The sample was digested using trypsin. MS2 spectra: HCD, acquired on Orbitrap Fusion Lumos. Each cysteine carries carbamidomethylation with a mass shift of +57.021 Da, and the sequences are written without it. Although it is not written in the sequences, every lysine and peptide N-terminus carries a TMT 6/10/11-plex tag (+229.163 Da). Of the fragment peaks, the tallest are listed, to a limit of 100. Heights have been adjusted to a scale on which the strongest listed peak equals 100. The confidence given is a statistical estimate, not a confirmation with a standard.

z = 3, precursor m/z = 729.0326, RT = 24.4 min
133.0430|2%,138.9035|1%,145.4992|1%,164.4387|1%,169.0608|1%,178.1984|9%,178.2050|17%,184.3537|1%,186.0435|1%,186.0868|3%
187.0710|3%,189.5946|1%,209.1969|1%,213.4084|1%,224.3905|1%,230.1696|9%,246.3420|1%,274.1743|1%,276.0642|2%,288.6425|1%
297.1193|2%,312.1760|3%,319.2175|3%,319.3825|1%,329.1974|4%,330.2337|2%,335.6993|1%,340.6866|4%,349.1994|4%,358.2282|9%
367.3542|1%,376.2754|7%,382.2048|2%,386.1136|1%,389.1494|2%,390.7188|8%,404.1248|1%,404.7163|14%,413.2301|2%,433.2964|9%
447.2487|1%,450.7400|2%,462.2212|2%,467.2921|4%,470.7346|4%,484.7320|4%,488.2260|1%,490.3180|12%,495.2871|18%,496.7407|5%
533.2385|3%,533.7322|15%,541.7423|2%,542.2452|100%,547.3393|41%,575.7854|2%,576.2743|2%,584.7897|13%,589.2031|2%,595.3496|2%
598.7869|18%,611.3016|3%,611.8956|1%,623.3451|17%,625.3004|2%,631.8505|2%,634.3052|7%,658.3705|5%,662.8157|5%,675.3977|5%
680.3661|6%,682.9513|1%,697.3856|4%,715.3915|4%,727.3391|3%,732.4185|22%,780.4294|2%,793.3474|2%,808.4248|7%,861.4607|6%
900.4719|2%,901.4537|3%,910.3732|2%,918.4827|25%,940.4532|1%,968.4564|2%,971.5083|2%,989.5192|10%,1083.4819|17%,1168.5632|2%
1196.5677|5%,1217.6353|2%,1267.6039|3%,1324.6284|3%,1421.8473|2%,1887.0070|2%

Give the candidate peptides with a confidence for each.
QHQGQCDLAGEGQGGGK
Match confidence: high, 99%

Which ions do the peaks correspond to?
376.2754,y1+
433.2964,y2+
490.3180,y3+
547.3393,y4+
274.1743,y4++
675.3977,y5+
732.4185,y6+
861.4607,y7+
918.4827,y8+
989.5192,y9+
1217.6353,y11+
358.2282,b1+
495.2871,b2+
623.3451,b3+
312.1760,b3++
680.3661,b4+
340.6866,b4++
808.4248,b5+
404.7163,b5++
968.4564,b6+
484.7320,b6++
1083.4819,b7+
542.2452,b7++
1196.5677,b8+
598.7869,b8++
1267.6039,b9+
634.3052,b9++
1324.6284,b10+
662.8157,b10++
727.3391,b11++
658.3705,y5-NH3+
715.3915,y6-NH3+
900.4719,y8-H2O+
901.4537,y8-NH3+
450.7400,y8-H2O++
971.5083,y9-H2O+
533.2385,b7-H2O++
533.7322,b7-NH3++
625.3004,b9-H2O++
330.2337,a1+
467.2921,a2+
595.3496,a3+
780.4294,a5+
169.0608,GE-H2O internal
186.0868,QG internal
187.0710,GE internal
276.0642,CD internal
389.1494,CDL internal
404.1248,QCD internal
133.0430,imm(C(cam))
230.1696,intact tag

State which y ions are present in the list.
y1, y2, y3, y4, y5, y6, y7, y8, y9 and y11.

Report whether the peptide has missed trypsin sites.
None were missed.

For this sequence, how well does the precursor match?
Using the theoretical m/z of 729.0322, one obtains an error of +0.6 ppm.

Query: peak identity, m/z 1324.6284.
The identity of the m/z 1324.6284 peak is b10+: the first 10 residues (QHQGQCDLAG), charge 1+.